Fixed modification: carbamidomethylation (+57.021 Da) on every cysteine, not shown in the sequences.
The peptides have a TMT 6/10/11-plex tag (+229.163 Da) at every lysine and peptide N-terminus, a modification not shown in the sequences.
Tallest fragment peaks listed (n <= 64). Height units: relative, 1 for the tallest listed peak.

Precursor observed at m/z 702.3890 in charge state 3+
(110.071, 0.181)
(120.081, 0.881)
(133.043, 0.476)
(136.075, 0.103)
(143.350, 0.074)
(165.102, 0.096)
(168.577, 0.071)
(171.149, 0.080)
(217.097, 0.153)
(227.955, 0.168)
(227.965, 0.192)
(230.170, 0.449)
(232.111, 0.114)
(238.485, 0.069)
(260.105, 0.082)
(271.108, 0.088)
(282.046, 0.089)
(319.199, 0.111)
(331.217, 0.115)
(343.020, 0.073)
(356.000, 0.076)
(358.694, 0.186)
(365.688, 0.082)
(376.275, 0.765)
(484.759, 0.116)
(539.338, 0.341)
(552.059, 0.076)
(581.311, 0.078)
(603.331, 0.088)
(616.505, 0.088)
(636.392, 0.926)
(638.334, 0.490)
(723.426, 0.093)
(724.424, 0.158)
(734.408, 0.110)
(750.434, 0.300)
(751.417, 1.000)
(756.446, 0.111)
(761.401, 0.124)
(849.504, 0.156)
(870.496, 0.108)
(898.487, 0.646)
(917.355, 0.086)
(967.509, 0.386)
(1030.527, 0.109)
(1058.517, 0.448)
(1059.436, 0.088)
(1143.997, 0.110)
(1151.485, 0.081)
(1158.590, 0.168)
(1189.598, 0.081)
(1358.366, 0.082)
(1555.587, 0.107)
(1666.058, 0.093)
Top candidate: TYSGLFCVVVNPYK [firm]
Modifications: only the fixed ones
Elemental formula: C93[13C]8H155N19[15N]2O25S
Calculated monoisotopic mass: 2104.1433 Da
Precursor error: +0.9 ppm
Share of listed intensity explained: 67%
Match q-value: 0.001
Residues whose order the peaks leave open: Y2-S3
Peak assignments:
(110.071, 0.181) [unassigned]
(120.081, 0.881) [immonium F]
(133.043, 0.476) [immonium C(cam)]
(136.075, 0.103) [immonium Y]
(143.350, 0.074) [unassigned]
(165.102, 0.096) [unassigned]
(168.577, 0.071) [unassigned]
(171.149, 0.080) [unassigned]
(217.097, 0.153) [unassigned]
(227.955, 0.168) [unassigned]
(227.965, 0.192) [unassigned]
(230.170, 0.449) [intact tag]
(232.111, 0.114) [internal CV-CO]
(238.485, 0.069) [unassigned]
(260.105, 0.082) [internal CV]
(271.108, 0.088) [unassigned]
(282.046, 0.089) [unassigned]
(319.199, 0.111) [unassigned]
(331.217, 0.115) [b1+]
(343.020, 0.073) [unassigned]
(356.000, 0.076) [unassigned]
(358.694, 0.186) [unassigned]
(365.688, 0.082) [unassigned]
(376.275, 0.765) [y1+]
(484.759, 0.116) [unassigned]
(539.338, 0.341) [y2+]
(552.059, 0.076) [unassigned]
(581.311, 0.078) [b3+]
(603.331, 0.088) [unassigned]
(616.505, 0.088) [unassigned]
(636.392, 0.926) [y3+]
(638.334, 0.490) [b4+]
(723.426, 0.093) [a5+]
(724.424, 0.158) [unassigned]
(734.408, 0.110) [y10++]
(750.434, 0.300) [y4+]
(751.417, 1.000) [b5+]
(756.446, 0.111) [unassigned]
(761.401, 0.124) [unassigned]
(849.504, 0.156) [y5+]
(870.496, 0.108) [a6+]
(898.487, 0.646) [b6+]
(917.355, 0.086) [unassigned]
(967.509, 0.386) [unassigned]
(1030.527, 0.109) [a7+]
(1058.517, 0.448) [b7+]
(1059.436, 0.088) [unassigned]
(1143.997, 0.110) [unassigned]
(1151.485, 0.081) [unassigned]
(1158.590, 0.168) [unassigned]
(1189.598, 0.081) [unassigned]
(1358.366, 0.082) [unassigned]
(1555.587, 0.107) [unassigned]
(1666.058, 0.093) [unassigned]

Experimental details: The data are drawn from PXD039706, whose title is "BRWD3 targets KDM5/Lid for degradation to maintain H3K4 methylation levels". Sample: Drosophila melanogaster. Conditions of this sample: material: embryos; time: 18-24 h after egg laying; extract: anti-HA immunoprecipitation; mixed conditions: BRWD3-HA IP and Oregon-R control IP, 3 replicates each. Protease used: trypsin. MS/MS on Orbitrap Fusion, fragmentation by HCD.